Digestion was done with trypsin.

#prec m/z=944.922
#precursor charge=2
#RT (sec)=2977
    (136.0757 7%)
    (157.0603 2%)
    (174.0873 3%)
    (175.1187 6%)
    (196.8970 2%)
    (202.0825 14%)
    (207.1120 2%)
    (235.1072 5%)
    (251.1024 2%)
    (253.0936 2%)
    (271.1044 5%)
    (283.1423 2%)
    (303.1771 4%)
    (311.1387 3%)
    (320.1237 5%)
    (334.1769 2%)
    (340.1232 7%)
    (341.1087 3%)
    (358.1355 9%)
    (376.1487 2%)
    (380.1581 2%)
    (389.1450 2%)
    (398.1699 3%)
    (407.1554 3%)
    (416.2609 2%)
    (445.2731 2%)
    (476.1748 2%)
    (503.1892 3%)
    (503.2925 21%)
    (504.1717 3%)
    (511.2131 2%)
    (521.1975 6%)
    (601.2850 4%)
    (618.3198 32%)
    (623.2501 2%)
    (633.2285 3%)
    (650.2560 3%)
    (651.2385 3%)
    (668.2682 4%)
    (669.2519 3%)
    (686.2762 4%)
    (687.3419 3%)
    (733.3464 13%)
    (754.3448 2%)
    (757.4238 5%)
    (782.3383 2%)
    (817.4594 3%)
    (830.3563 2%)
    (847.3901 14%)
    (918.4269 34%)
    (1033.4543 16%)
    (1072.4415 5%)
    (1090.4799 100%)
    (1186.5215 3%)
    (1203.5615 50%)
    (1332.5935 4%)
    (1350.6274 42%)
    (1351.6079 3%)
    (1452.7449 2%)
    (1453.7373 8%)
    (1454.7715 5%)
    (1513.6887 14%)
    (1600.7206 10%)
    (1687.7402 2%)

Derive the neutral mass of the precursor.
Taking the proton mass 1.00728 off the m/z and then multiplying by 2 gives 1887.829 Da.

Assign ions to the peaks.
175.1187 (y1 +R), 303.1771 (y2 +Q), 416.2609 (y3 +L), 503.2925 (y4 +S), 618.3198 (y5 +D), 733.3464 (y6 +N[Deamidated]), 847.3901 (y7 +N), 918.4269 (y8 +A), 1033.4543 (y9 +D), 1090.4799 (y10 +G), 1203.5615 (y11 +L), 1350.6274 (y12 +F), 1513.6887 (y13 +Y), 1600.7206 (y14 +S), 1687.7402 (y15 +S), 202.0825 (b2 +NS), 376.1487 (b4 +SS), 686.2762 (b6 +YF), 830.3563 (y7-NH3), 1186.5215 (y11-NH3), 271.1044 (b3-H2O), 358.1355 (b4-H2O), 521.1975 (b5-H2O), 668.2682 (b6-H2O), 669.2519 (b6-NH3), 782.3383 (b7-NH3), 174.0873 (a2), 251.1024 (int(SY)), 283.1423 (int(YF-CO)), 311.1387 (int(YF)), 380.1581 (int(SYF-H2O)), 398.1699 (int(SYF)), 136.0757 (imm(Y))

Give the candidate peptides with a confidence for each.
NSSSYFLGDANN[Deamidated]DSLQR
P(correct): 98%

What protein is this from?
threonine--tRNA ligase (SMACR_03505, A0A8S8ZFC1), residues 279 to 295.